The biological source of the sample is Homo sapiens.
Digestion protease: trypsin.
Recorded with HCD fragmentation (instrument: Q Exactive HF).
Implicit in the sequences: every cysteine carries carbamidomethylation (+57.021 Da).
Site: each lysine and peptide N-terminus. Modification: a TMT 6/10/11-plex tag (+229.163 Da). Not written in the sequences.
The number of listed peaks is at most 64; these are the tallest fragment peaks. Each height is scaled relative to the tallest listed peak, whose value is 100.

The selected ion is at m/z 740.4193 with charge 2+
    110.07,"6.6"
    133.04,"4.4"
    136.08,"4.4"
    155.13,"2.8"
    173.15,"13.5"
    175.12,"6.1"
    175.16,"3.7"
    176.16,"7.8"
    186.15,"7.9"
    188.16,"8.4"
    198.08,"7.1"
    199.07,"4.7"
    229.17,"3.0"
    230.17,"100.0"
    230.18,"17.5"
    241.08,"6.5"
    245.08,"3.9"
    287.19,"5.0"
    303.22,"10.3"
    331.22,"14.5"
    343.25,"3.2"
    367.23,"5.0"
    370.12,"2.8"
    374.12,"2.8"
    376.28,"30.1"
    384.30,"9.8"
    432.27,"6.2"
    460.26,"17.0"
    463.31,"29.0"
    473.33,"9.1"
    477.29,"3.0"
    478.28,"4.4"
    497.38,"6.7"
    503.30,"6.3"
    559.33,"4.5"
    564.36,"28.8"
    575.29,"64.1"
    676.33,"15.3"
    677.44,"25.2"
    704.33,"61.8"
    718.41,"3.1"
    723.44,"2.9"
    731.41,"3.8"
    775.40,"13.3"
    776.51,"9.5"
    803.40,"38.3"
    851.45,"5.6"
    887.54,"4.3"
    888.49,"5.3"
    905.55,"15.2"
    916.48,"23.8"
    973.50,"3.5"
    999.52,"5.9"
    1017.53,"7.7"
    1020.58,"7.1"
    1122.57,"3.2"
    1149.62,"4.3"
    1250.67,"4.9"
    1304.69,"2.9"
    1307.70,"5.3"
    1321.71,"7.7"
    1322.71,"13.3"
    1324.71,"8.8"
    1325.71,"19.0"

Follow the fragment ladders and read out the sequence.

In neutral form, the 2+ precursor at m/z 740.4193 has a mass of 1478.824 Da.

Take water plus a proton (19.018) as the start and read the y series from the C-terminus:
y1 376.28: +357.26 = K(+229.16)
y2 463.31: +87.03 = S
y3 564.36: +101.05 = T
y4 677.44: +113.08 = L/I
y5 776.51: +99.07 = V
y6 905.55: +129.04 = E
y7 1020.58: +115.03 = D
y8 1149.62: +129.04 = E
The last y ion falls 330.21 short of MH+, which corresponds to T with the terminal +229.16

Here is the b series, read from the N-terminus and starting from a proton (1.007):
b1 331.22: +330.21 = T with the terminal +229.16
b2 460.26: +129.04 = E
b3 575.29: +115.03 = D
b4 704.33: +129.04 = E
b5 803.40: +99.07 = V
b6 916.48: +113.08 = L/I
b7 1017.53: +101.05 = T
The gap from the last b ion to the whole peptide (MH+, less water) is 444.29, which corresponds to a gap, perhaps K(+229.16) + S

TEDEVLTSK matches; calculated mass 1478.823 Da. These steps cannot tell L from I.

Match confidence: secure
Peaks accounted for:
intact tag: 230.17
b(3): 575.29
b(4): 704.33
b(5): 803.40
y(1): 376.28
y(2): 463.31
y(3): 564.36
y(4): 677.44
b(6): 916.48
b(2): 460.26
a(4): 676.33
y(6): 905.55
b(1): 331.22
a(5): 775.40
a(1): 303.22
y(5): 776.51
b(7): 1017.53
y(7): 1020.58
a(2): 432.27
b(7)-H2O: 999.52
a(6): 888.49
y(8): 1149.62
y(6)-H2O: 887.54
int(ED): 245.08
precursor-H2O++: 731.41
int(EDE): 374.12